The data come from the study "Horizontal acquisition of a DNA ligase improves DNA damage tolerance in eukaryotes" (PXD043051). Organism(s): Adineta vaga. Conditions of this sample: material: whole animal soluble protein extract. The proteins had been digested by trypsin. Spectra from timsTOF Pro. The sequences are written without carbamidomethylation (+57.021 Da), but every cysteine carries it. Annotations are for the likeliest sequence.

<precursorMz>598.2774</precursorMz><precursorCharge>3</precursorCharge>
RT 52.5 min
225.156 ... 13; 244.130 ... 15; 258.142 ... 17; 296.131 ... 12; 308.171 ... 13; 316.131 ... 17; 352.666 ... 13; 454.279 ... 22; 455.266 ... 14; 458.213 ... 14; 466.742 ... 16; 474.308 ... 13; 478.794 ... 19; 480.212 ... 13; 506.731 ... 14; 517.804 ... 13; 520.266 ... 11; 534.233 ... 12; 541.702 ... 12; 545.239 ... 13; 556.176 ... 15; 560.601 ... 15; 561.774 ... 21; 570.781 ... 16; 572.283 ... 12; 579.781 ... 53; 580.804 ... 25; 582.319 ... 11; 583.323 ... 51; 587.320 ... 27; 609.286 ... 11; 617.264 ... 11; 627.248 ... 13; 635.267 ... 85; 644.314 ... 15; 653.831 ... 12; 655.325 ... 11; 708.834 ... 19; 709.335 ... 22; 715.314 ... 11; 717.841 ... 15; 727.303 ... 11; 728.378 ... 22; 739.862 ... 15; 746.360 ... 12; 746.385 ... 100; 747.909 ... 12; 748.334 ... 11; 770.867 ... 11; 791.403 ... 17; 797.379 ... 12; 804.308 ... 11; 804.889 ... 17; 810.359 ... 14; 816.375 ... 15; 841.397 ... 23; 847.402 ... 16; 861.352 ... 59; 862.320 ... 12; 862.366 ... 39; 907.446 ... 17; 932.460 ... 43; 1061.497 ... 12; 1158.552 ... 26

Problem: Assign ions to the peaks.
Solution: [(746.385, "y_6"), (635.267, "b_5"), (861.352, "b_7"), (579.781, "y_9++"), (583.323, "y_5"), (932.460, "y_7"), (1158.552, "y_9"), (454.279, "y_4"), (709.335, "y_11-NH3++"), (728.378, "y_6-H2O"), (708.834, "y_11-H2O++"), (316.131, "EW internal"), (466.742, "y_7++"), (570.781, "y_9-H2O++"), (644.314, "y_10-H2O++"), (717.841, "y_11++"), (244.130, "b_2"), (458.213, "y_7-NH3++"), (308.171, "GLH internal"), (1061.497, "y_8"), (617.264, "b_5-H2O")]

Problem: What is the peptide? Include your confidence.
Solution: DKN(deam)EFPEWYEGLHK (high, 98%)

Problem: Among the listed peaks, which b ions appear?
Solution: b2, b5 and b7.

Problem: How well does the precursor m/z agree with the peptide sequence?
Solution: The theoretical m/z is 598.2774, which gives an error of 0.0 ppm.

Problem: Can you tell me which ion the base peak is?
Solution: Ion y_6 is the peak at m/z 746.385: the last 6 residues (YEGLHK), charge 1+.